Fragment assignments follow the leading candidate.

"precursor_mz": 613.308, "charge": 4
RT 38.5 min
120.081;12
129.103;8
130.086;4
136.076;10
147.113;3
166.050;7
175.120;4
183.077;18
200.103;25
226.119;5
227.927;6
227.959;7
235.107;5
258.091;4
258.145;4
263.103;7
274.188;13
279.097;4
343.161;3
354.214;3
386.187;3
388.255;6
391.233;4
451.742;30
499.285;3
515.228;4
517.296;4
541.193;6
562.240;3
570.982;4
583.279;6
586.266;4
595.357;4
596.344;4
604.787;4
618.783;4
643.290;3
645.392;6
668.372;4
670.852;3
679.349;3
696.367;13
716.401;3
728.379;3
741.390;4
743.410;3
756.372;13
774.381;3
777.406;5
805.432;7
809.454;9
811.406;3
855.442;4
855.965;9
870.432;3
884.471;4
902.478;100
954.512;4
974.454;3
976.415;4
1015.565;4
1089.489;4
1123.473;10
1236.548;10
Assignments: 147.113 = y1 +K; 388.255 = y4 +AGL; 517.296 = y5 +E; 645.392 = y6 +K; 805.432 = y7 +C(cam); 902.478 = y8 +P; 451.742 = y8++; 1015.565 = y9 +I; 743.410 = y13++; 855.965 = y15++ +PQ; 570.982 = y15+++; 200.103 = b2 +AQ; 129.103 = y1-H2O; 130.086 = y1-NH3; 499.285 = y5-H2O; 884.471 = y8-H2O; 670.852 = y12-NH3++; 183.077 = b2-NH3; 226.119 = internal PQ; 235.107 = internal FD-CO; 258.091 = internal PC(cam); 258.145 = internal KE; 263.103 = internal FD; 279.097 = internal DY; 343.161 = internal DNL; 354.214 = internal PQK; 386.187 = internal PC(cam)K; 515.228 = internal PC(cam)KE; 541.193 = internal FDYD; 586.266 = internal PC(cam)KEA; 643.290 = internal PC(cam)KEAG; 696.367 = internal PQKDNL; 120.081 = imm F; 136.076 = imm Y
Best match: AQFDYDPQKDNLIPC(cam)KEAGLK, secure, 99%
Modifications: carbamidomethylation on C15; Formula: C108H168N28O35S; Matched intensity: 68%; Cleavages seen: 10 of 20; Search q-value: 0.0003; From protein: 55 kDa erythrocyte membrane protein (Mpp1, P70290)

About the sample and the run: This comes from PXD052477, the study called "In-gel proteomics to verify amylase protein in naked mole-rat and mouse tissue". Species in the dataset: Mus musculus and Heterocephalus glaber. Recorded for this sample: extract: in-gel tryptic digest. Protein digestion was performed with trypsin. Acquisition details: instrument Orbitrap Exploris 480, fragmentation HCD.